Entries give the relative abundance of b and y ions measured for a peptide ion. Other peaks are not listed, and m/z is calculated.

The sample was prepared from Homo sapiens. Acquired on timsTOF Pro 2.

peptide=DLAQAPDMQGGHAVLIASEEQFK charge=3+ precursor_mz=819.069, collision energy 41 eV
428.214 62 b(4)
499.251 58 b(5)
551.282 81 y(4)
596.304 84 b(6)
680.325 70 y(5)
767.357 42 y(6)
807.418 42 y(15)^2
838.394 44 y(7)
872.938 35 y(16)^2
951.478 41 y(8)
970.430 30 b(9)
978.978 70 y(18)^2
1014.496 100 y(19)^2
1064.562 8 y(9)
1078.526 57 y(20)^2
1081.513 47 b(21)^2
1114.044 33 y(21)^2
1163.631 56 y(10)
1234.668 50 y(11)
1485.770 30 y(14)

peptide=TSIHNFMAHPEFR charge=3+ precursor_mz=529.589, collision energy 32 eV
322.187 38 y(2)
378.693 43 y(6)^2
451.230 21 y(3)
548.283 42 y(4)
643.298 35 y(10)^2
700.341 13 b(6)
756.379 44 y(6)
887.419 28 y(7)
902.419 37 b(8)
1148.531 100 y(9)

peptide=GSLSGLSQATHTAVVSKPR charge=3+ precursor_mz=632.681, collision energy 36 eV
272.172 62 y(2)
345.177 35 b(4)
400.267 80 y(3)
487.299 43 y(4)
497.793 60 y(9)^2
583.836 70 y(11)^2
586.367 44 y(5)
647.865 58 y(12)^2
685.436 57 y(6)
691.381 61 y(13)^2
747.923 72 y(14)^2
756.473 47 y(7)
776.434 100 y(15)^2
819.950 82 y(16)^2
857.520 51 y(8)
876.492 30 y(17)^2
994.579 60 y(9)
1095.627 28 y(10)
1166.664 34 y(11)